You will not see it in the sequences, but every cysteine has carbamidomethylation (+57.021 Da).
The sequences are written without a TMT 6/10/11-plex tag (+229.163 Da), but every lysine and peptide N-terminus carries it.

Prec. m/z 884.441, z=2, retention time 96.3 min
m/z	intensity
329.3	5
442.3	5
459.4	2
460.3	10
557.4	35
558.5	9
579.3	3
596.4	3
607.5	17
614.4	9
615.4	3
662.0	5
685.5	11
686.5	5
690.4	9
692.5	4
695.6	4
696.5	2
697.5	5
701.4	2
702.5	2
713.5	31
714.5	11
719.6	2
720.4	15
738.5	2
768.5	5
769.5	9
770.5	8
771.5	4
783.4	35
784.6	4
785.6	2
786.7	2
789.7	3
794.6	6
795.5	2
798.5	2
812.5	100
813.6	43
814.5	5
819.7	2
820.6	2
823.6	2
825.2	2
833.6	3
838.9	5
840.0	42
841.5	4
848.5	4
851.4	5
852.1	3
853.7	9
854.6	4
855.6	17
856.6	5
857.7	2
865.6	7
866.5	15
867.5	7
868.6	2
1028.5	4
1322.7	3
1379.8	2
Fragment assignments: 697.5 is b5+, 768.5 is b6+ +A, 1028.5 is b8+ +LM(+15.99), 1322.7 is b10+ +YM, 1379.8 is b11+ +G
First choice: GNPAQALM(+15.99)YMGWIA, probability 60%; or GNP(+15.99)AQALMYMGWIA, probability 15%; or something unlisted, probability 25%
Positional isomers that this scan does not fully resolve.
Observed mass: 1766.867 Da

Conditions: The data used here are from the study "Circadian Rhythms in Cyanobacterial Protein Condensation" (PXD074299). Sample origin: Synechococcus elongatus PCC 7942 = FACHB-805. The study asks how the circadian clock controls glycogen metabolism in the cyanobacterium Synechococcus elongatus PCC 7942, focusing on rhythmic condensation of glycogen synthase GlgA. Cells collected at dawn and dusk were separated into insoluble pellet and soluble supernatant fractions, and their proteomes were compared by TMT-labelled quantitative proteomics. The sample: strain: PCC 7942; time: dusk; extract: insoluble pellet fraction. Proteins were digested with trypsin. Spectra were acquired by CID fragmentation; the instrument was Orbitrap Fusion Lumos. Fragment tolerance: 0.5 m/z.